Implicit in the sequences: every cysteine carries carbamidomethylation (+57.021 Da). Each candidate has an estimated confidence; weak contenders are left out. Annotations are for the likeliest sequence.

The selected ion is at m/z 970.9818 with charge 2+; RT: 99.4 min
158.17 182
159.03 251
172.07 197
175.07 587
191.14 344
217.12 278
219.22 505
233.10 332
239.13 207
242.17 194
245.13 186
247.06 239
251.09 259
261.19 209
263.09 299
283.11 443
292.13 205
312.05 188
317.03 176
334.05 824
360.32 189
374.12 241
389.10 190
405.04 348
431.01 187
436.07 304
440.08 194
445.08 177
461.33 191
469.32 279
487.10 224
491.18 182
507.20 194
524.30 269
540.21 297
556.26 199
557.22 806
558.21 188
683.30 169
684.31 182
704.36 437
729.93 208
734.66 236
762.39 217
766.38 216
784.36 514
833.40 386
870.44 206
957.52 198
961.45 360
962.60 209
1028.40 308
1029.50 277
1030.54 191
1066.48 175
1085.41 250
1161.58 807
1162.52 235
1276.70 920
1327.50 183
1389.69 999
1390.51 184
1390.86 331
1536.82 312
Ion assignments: {"175.07": "y1 +R", "557.22": "y4 +PWV", "704.36": "y5 +F", "833.40": "y6 +E", "961.45": "y7 +Q", "1161.58": "y9 +SL", "1276.70": "y10 +D", "1389.69": "y11 +L", "1536.82": "y12 +F", "219.22": "b2 +AF", "334.05": "b3 +D", "405.04": "b4 +A", "540.21": "y4-NH3", "762.39": "b7-H2O", "191.14": "a2", "524.30": "a5", "159.03": "imm. W", "558.21": "y4 isotope", "962.60": "y7 isotope", "1162.52": "y9 isotope", "1390.51": "y11 isotope"}
Sequence: AFDAFLDSLQEFPWVR [very high]
Modified residues: none | Mass error: +1.1 ppm | Precursor neutral mass: 1939.949 Da

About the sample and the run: The peptides result from digestion with trypsin. The fragments were produced by HCD. MS2 resolution: low (0.5 m/z tolerance).